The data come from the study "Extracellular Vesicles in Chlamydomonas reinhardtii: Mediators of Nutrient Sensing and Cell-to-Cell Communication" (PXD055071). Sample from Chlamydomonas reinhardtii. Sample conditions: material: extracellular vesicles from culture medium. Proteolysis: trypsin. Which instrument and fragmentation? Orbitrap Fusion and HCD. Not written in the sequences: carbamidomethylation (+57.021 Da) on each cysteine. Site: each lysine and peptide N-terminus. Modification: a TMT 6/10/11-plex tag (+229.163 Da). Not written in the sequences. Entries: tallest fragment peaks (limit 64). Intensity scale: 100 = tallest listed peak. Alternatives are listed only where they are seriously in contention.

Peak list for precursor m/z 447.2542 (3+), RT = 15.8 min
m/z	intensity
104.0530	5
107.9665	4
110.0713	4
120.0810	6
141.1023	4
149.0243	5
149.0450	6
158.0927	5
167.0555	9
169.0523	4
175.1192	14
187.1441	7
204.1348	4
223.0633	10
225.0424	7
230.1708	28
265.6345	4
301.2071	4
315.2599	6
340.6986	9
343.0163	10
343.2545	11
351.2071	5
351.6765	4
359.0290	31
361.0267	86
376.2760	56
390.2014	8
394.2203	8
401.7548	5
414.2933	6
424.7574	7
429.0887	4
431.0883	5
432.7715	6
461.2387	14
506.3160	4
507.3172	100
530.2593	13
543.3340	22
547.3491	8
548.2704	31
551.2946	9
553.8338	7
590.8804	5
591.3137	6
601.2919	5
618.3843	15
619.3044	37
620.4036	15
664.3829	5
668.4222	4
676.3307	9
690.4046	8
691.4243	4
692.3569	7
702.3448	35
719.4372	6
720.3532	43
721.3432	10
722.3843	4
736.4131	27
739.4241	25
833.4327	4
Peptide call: CASATIMK (very high)
Theoretical neutral mass: 1338.7405 Da
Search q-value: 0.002
Measured neutral mass: 1338.741 Da
Marked peaks: 507.3172 y2; 376.2760 y1; 720.3532 b5; 619.3044 b4; 702.3448 b5-H2O; 548.2704 b3; 230.1708 whole tag; 620.4036 y3; 461.2387 b2; 530.2593 b3-H2O; 390.2014 b1; 692.3569 a5; 591.3137 a4; 601.2919 b4-H2O; 104.0530 Imm-M; 833.4327 b6